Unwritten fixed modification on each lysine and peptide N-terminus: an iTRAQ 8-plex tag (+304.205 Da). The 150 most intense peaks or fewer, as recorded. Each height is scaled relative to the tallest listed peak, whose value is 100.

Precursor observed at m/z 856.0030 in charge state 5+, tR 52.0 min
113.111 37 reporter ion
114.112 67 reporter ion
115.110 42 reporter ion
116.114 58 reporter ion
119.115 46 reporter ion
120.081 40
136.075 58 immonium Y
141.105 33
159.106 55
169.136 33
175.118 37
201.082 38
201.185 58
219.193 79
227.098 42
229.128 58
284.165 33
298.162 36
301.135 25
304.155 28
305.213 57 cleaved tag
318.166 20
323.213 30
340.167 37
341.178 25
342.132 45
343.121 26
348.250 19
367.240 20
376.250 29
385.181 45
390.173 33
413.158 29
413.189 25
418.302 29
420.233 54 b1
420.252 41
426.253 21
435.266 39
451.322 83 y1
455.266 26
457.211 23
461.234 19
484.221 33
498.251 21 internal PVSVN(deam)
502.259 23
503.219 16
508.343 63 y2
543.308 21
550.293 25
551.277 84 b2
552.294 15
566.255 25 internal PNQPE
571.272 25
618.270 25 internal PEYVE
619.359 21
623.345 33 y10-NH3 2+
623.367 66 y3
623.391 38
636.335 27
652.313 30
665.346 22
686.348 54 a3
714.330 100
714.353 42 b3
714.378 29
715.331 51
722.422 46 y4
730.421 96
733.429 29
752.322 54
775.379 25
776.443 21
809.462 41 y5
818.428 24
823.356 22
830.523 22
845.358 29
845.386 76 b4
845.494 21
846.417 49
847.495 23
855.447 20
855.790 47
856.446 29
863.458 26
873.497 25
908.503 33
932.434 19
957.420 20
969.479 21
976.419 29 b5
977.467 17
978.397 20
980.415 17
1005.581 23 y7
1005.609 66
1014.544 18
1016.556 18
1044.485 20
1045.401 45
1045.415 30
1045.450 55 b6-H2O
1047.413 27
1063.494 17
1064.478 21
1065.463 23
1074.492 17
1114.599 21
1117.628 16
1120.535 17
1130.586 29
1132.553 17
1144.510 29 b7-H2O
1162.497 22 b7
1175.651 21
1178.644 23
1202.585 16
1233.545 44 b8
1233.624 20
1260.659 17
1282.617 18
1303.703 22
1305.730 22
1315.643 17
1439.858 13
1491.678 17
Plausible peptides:
* DMYMMSVAPEDAPNQPEYVEIGIESGLPVSVN(deam)GK: 90%
Theoretical neutral mass: 4275.0887 Da
Precursor mass error: -25.7 ppm
Matched intensity: 30%
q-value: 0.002
Measured neutral mass: 4274.979 Da
Residues whose order the peaks leave open: S6-V7, P9-L27, P28-V29

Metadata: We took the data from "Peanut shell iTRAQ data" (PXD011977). Sample species: Arachis hypogaea. Experimental condition: run type: fraction series; material: shell; extract: high-pH reversed-phase peptide fraction; itraq channels: mixed treatment conditions. Digestion of the proteins employed trypsin. Source instrument: TripleTOF 5600.